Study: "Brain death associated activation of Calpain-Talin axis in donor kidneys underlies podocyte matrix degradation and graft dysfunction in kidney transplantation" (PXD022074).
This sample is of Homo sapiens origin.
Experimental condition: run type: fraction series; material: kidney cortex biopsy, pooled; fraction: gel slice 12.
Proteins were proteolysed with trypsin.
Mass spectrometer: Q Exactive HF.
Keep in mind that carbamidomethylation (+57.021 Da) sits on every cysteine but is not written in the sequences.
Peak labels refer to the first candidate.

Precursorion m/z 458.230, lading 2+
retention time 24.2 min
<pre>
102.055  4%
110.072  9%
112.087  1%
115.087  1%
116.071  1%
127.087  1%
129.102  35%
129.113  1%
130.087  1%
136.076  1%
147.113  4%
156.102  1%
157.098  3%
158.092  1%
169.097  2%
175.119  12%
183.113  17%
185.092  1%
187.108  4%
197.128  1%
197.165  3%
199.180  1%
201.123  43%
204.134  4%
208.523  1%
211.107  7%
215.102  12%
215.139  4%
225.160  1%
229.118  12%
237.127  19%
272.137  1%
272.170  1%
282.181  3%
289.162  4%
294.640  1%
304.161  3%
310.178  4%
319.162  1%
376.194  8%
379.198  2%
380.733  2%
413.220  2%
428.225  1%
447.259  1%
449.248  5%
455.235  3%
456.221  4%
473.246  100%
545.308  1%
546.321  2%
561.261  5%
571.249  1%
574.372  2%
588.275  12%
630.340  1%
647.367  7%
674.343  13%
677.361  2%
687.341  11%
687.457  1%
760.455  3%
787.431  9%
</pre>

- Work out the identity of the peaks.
  102.055 -> a1, 112.087 -> imm R-NH3, 129.113 -> imm R, 158.092 -> y1-NH3, 175.119 -> y1, 185.092 -> int PS, 187.108 -> int VD-CO, 201.123 -> a2, 211.107 -> b2-H2O, 215.102 -> int VD, 229.118 -> b2, 237.127 -> y5²⁺, 272.137 -> y3-NH3, 289.162 -> y3, 294.640 -> y6²⁺, 310.178 -> b3-H2O, 376.194 -> y4, 455.235 -> y5-H2O, 456.221 -> y5-NH3, 473.246 -> y5, 571.249 -> y6-NH3, 588.275 -> y6, 687.341 -> y7

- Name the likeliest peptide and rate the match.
  EVVDPSGGR
ID confidence: 0.99
Another precursor seems to contribute: GVITVKDGK (2+), giving 147.113 -> y1, 157.098 -> b2, 204.134 -> y2, 319.162 -> y3, 447.259 -> y4, 546.321 -> y5, 647.367 -> y6, 760.455 -> y7